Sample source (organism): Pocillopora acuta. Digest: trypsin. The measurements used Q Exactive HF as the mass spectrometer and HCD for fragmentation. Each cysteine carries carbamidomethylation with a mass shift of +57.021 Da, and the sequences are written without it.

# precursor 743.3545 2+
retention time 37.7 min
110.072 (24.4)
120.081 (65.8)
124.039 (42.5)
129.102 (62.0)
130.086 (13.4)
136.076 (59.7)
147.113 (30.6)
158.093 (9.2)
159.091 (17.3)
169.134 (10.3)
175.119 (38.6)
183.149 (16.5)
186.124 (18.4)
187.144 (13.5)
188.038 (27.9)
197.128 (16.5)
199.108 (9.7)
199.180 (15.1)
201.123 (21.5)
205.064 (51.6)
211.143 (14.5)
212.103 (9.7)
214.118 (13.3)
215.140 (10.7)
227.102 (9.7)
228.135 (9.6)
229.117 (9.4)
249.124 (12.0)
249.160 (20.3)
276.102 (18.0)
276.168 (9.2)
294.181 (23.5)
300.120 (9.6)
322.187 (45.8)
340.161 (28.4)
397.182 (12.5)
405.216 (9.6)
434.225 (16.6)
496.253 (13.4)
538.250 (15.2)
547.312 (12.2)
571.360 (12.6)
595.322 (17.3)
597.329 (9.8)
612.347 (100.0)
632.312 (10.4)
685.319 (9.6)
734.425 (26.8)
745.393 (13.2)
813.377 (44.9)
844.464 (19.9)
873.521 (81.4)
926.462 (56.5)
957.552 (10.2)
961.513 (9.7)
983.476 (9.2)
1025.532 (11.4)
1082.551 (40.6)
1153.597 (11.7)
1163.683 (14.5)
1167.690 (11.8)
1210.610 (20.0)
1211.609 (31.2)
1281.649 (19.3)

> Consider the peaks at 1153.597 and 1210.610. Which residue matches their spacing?
That is a gap of 57.013, so it matches glycine (G) (residue mass 57.021).

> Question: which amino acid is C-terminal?
Lysine (K)

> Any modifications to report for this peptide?
Yes. Modification list: oxidation on M2.

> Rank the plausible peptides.
GM(+15.99)AGAGVLAGFDEFK (near certain, 99%)

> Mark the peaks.
147.113,y1 +K
294.181,y2 +F
538.250,y4 +DE
685.319,y5 +F
813.377,y7 +AG
926.462,y8 +L
1025.532,y9 +V
1082.551,y10 +G
1153.597,y11 +A
1210.610,y12 +G
1281.649,y13 +A
205.064,b2 +GM(+15.99)
276.102,b3 +A
129.102,y1-H2O
130.086,y1-NH3
276.168,y2-H2O
405.216,y3-H2O
212.103,b3-CH4SO
340.161,b5-CH4SO
397.182,b6-CH4SO
496.253,b7-CH4SO
228.135,internal-AGV
120.081,imm. F